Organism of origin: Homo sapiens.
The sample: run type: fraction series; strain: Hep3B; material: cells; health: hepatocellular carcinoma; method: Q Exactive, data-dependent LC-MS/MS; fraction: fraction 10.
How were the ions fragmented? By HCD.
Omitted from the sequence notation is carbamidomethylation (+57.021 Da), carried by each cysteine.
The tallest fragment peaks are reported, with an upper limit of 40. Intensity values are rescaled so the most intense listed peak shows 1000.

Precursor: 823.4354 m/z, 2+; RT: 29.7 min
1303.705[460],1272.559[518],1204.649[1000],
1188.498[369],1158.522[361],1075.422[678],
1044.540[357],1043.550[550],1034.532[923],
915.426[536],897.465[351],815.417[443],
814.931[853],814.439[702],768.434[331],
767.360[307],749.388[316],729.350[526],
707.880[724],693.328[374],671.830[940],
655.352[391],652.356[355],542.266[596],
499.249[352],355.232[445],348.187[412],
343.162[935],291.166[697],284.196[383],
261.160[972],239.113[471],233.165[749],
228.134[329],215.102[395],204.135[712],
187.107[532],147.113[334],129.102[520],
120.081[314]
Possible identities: {"DVQVGLHELLGHGSGK": "99%"}
Share of listed intensity explained: 59%; Backbone bonds with an ion: 13 of 15; Protein match: Dipeptidyl peptidase 3 (DPP3, Q9NY33); Position in protein: 444-459; Protein's organism: Homo sapiens; Observed mass: 1644.856 Da; Order not shown by the fragments: D1-V2, G11-H12
Peaks accounted for:
y1: 147.113
y2: 204.135
y3: 291.166
y4: 348.187
y6: 542.266
y7: 655.352
y8: 768.434
y9: 897.465
y10: 1034.532
y12: 1204.649
y13: 1303.705
y13^2+: 652.356
b2: 215.102
b3: 343.162
b5: 499.249
b7: 749.388
y1-18: 129.102
y14-17^2+: 707.880
a2: 187.107
p-18^2+: 814.439
p-17^2+: 814.931
internal VQ: 228.134
internal LLG: 284.196